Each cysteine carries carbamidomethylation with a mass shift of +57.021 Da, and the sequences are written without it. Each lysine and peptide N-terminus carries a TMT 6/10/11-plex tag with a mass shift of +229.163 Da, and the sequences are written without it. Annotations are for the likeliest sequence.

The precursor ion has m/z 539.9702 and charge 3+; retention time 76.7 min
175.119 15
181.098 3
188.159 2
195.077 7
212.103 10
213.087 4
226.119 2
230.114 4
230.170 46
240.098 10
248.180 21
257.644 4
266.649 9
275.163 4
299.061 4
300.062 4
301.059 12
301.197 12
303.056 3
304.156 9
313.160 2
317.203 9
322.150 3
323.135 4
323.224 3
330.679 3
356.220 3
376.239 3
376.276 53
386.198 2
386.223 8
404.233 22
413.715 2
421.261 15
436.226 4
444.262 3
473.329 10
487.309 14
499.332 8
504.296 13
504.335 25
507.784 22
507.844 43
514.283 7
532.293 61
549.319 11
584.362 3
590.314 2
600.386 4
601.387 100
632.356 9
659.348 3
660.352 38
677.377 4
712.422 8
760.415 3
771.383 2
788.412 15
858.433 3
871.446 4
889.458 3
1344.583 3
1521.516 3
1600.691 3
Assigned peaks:
376.276 y1 +K
504.335 y2 +Q
601.387 y3 +P
301.197 y3 2+
317.203 b1 +S
404.233 b2 +S
532.293 b3 +Q
660.352 b4 +Q
788.412 b5 +Q
889.458 b6 +T
487.309 y2-NH3
584.362 y3-NH3
712.422 y4-NH3
386.223 b2-H2O
514.283 b3-H2O
771.383 b5-NH3
871.446 b6-H2O
376.239 a2
504.296 a3
632.356 a4
760.415 a5
212.103 int(QT-H2O)
226.119 int(QP)
230.114 int(QT)
230.170 tag ion
Best candidate: SSQQQTQPQK - high, 99%
PTMs: only the fixed ones; Chemical formula: C62[13C]8H118N18[15N]2O23; Calculated monoisotopic mass: 1616.8888 Da; Error: -0.0 ppm; Matched intensity: 63%; Backbone bonds with an ion: 9 of 9; Species: Homo sapiens; Order not shown by the fragments: none

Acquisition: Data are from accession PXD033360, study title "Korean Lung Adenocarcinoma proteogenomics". Species: Homo sapiens. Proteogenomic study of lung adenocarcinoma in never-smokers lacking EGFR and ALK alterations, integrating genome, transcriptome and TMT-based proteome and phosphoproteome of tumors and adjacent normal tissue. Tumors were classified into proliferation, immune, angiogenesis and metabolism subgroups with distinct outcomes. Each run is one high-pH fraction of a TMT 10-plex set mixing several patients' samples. The sample: material: lung tissue; clinical group: never-smoker lung adenocarcinoma without EGFR or ALK alteration; extract: tryptic peptides, high-pH reversed-phase fraction, global proteome; fraction: 10. Digest: trypsin. Spectra were acquired by HCD fragmentation; the instrument was Q Exactive.